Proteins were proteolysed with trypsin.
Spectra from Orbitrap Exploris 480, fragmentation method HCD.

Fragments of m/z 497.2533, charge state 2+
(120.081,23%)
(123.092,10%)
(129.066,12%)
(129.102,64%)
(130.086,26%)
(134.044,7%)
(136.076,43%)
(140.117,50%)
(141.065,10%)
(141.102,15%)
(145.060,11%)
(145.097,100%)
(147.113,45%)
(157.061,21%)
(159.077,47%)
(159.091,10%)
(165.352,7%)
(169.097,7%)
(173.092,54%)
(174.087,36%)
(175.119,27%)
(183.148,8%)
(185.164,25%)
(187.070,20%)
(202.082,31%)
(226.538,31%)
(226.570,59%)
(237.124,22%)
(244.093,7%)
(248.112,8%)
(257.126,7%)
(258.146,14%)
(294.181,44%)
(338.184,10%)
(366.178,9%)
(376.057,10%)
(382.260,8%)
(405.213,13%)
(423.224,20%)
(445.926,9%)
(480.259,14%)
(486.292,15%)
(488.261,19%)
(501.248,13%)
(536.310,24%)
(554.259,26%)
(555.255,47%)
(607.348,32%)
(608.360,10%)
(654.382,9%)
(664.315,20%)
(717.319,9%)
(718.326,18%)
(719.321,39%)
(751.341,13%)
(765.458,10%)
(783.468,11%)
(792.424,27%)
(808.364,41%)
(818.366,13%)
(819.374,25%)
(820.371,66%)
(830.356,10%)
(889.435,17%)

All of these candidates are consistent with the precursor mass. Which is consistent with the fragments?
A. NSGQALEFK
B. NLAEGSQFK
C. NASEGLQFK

Answer: A
b and y ion matches: 7 for A, 2 for B and 2 for C.

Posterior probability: 99%
Matched peaks: 147.113 = y1; 294.181 = y2; 423.224 = y3; 536.310 = y4; 607.348 = y5; 792.424 = y7; 202.082 = b2; 129.102 = y1-18; 130.086 = y1-17; 405.213 = y3-18; 554.259 = b6-17; 174.087 = a2; 257.126 = internal GQA; 120.081 = immonium F